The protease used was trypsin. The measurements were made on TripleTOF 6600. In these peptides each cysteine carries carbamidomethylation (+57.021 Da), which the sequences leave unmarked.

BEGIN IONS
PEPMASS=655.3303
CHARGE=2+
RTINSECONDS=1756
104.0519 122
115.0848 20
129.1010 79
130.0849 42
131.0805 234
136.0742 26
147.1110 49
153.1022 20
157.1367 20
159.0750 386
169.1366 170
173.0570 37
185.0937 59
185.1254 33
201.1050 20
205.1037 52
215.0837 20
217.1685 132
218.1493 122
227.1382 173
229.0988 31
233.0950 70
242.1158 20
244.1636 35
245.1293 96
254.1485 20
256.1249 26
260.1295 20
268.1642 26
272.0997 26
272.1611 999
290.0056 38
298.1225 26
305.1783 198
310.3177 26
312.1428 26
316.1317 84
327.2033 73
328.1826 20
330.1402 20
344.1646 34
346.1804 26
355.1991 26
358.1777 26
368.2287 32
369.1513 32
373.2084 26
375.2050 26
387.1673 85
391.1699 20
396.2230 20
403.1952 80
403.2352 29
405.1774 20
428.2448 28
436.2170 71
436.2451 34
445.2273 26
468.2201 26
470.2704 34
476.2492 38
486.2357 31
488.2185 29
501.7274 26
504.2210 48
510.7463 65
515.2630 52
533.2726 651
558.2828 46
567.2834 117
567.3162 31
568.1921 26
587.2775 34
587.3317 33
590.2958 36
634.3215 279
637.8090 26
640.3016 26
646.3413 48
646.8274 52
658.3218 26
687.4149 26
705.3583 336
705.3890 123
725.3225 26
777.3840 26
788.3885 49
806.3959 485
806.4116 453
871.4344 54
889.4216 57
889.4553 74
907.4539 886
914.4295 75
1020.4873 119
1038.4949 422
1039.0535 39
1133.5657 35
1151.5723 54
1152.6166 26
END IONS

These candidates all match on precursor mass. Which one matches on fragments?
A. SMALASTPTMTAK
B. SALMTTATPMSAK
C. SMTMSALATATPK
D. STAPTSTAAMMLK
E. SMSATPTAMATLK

SALMTTATPMSAK, choice B.

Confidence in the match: 99%
Peak labels:
104.0519: imm. M
129.1010: y1-H2O
130.0849: y1-NH3
131.0805: a2
147.1110: y1
157.1367: AL-CO internal
159.0750: b2
185.1254: AL internal
201.1050: PM-CO internal
205.1037: MT-CO internal
215.0837: MT-H2O internal
218.1493: y2
229.0988: PM internal
233.0950: MT internal
244.1636: a3
245.1293: LM internal
254.1485: b3-H2O
272.1611: b3
298.1225: PMS-H2O internal
305.1783: y3
316.1317: PMS internal
346.1804: LMT internal
375.2050: a4
387.1673: PMSA internal
403.1952: b4
405.1774: MTTA internal
436.2170: y4
445.2273: y9-H2O^2
486.2357: b5-H2O
510.7463: y10-H2O^2
515.2630: y5-H2O
533.2726: y5
567.2834: y11-H2O^2
587.2775: b6-H2O
634.3215: y6
646.3413: prec-H2O^2
646.8274: prec-NH3^2
658.3218: b7-H2O
705.3583: y7
777.3840: b8
788.3885: y8-H2O
806.4116: y8
889.4553: y9-H2O
907.4539: y9
1020.4873: y10-H2O
1038.4949: y10
1133.5657: y11-H2O
1151.5723: y11